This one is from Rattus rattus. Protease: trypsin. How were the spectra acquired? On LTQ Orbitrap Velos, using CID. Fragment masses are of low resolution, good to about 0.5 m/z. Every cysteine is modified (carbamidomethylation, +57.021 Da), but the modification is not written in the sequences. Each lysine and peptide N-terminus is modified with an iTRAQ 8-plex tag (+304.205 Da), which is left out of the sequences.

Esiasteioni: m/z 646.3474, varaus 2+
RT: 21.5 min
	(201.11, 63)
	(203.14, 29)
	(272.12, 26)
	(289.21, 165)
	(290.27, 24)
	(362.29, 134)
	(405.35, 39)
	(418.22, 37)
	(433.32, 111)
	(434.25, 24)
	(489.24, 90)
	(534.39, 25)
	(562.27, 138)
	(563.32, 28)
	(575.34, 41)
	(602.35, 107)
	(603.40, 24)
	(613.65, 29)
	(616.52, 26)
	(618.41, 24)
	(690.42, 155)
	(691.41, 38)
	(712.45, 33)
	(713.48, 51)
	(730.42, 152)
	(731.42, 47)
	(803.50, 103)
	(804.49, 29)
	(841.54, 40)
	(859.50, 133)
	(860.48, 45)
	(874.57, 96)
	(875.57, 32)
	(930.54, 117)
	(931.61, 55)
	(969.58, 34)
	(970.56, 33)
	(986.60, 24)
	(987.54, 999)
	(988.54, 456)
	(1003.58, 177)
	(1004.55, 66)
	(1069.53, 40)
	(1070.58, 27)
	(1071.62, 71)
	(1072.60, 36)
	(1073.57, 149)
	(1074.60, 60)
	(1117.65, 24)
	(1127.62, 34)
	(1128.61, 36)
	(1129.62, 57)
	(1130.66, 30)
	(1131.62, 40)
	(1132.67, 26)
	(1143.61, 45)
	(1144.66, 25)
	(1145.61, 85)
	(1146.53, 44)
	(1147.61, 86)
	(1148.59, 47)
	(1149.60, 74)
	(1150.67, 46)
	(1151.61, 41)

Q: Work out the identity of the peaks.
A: 1003.58: b7; 289.21: y3; 690.42: b4; 730.42: y7; 562.27: b3; 362.29: b1; 859.50: y8; 930.54: y9; 433.32: b2; 602.35: y6; 803.50: b5; 874.57: b6; 489.24: y5; 1004.55: b7+i; 931.61: y9+i; 713.48: y7-NH3; 731.42: y7+i; 860.48: y8+i; 841.54: y8-H2O; 405.35: a2; 691.41: b4+i; 418.22: y4; 712.45: y7-H2O; 875.57: b6+i; 804.49: b5+i; 563.32: b3+i; 272.12: y3-NH3; 534.39: a3; 434.25: b2+i; 1117.65: b9; 986.60: b7-NH3; 603.40: y6+i

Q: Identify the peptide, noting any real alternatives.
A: GAEQLAEGGR (prob. 0.99)